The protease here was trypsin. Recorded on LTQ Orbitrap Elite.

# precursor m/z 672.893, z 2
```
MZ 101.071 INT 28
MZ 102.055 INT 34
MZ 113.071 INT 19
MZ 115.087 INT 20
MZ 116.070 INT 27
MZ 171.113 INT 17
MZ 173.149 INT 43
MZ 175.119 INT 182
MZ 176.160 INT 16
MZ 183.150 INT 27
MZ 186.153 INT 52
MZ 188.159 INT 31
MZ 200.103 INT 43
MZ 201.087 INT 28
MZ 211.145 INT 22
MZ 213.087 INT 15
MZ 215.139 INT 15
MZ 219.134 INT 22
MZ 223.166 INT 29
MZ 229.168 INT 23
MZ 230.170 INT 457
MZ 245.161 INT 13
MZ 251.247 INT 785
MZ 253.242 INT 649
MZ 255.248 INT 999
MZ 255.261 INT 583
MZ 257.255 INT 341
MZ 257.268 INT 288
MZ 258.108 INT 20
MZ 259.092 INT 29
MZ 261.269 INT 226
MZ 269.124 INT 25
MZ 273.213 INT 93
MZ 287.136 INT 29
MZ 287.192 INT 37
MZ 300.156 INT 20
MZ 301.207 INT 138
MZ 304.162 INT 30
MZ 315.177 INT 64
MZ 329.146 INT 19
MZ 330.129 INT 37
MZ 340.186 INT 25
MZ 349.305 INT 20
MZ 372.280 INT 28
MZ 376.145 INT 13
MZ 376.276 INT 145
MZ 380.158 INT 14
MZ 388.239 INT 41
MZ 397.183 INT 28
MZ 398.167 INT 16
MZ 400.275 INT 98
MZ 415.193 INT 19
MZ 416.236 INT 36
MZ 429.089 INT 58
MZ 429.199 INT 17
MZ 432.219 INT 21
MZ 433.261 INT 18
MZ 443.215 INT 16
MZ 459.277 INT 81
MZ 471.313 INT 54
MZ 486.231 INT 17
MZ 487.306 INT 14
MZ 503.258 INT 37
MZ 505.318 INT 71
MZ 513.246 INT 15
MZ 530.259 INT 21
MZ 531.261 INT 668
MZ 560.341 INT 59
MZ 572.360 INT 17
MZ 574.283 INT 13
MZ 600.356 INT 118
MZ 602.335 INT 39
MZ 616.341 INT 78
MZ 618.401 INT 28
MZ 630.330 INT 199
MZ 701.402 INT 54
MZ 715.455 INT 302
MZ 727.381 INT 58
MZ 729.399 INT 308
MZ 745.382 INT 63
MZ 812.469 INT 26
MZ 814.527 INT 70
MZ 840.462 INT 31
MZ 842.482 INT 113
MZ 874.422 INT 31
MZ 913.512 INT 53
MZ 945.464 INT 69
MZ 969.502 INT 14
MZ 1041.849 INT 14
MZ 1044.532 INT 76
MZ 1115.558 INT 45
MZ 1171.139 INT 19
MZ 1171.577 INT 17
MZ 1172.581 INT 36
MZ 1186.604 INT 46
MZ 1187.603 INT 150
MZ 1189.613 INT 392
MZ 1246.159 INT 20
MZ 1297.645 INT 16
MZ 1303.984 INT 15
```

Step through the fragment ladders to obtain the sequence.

Precursor m/z 672.893 at 2+ works out to 1343.771 Da neutral mass.

y series, C-terminal residue first, counted from water plus a proton (19.018):
y1 376.276: +357.258 = K(+229.16)
y2 505.318: +129.042 = E
y3 618.401: +113.083 = L/I
y4 715.455: +97.054 = P
y5 814.527: +99.072 = V
Remaining mass between the last y ion and MH+: 530.25 = a gap (could be D + W, after taking off the terminal +229.16, in either order)

b ladder as read from the N-terminus, with a proton (1.007) as the base:
b1 287.192: +286.185 = G with the terminal +229.16
b2 416.236: +129.044 = E
b3 531.261: +115.025 = D
b4 630.330: +99.069 = V
b5 727.381: +97.051 = P
b6 840.462: +113.081 = L/I
b7 969.502: +129.040 = E
Going from the last b ion to the whole peptide (MH+ minus water): 357.27 = K(+229.16)

It matches (tmt)-GEDVPIEK(tmt), which is 1343.770 Da by calculation. The mass differences alone cannot distinguish L from I.

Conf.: 99%
Peak identities:
y1 376.276
y2 505.318
y3 618.401
y4 715.455
y5 814.527
b1 287.192
b2 416.236
b3 531.261
b4 630.330
b5 727.381
b6 840.462
b7 969.502
y2-H2O 487.306
b3-H2O 513.246
a2 388.239
a4 602.335
a6 812.469
imm E 102.055
cleaved tag 230.170